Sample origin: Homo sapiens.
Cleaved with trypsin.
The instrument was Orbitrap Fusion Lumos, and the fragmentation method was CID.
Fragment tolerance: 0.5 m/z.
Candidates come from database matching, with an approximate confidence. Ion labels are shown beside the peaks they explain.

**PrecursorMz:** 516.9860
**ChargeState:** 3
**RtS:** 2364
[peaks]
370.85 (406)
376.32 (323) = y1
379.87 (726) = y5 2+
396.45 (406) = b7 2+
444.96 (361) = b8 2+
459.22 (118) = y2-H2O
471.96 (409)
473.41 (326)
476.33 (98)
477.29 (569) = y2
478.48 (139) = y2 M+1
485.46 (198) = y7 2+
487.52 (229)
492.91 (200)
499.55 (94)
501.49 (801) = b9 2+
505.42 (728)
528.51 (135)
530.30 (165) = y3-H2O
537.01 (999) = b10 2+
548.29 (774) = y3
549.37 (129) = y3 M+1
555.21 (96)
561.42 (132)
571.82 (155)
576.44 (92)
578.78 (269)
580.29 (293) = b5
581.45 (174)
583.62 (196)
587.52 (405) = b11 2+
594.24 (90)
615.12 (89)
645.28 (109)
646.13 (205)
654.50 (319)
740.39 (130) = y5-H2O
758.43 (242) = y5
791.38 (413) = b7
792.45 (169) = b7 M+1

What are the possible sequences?
1. LRPVNPNPLATK[+229.1629] 99%

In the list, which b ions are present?
b5, b7, b8, b9, b10 and b11.

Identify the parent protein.
RNA-binding protein FXR2 (FXR2, P51116), residues 122 to 133.

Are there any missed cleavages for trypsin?
None were missed.

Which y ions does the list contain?
y1, y2, y3, y5 and y7.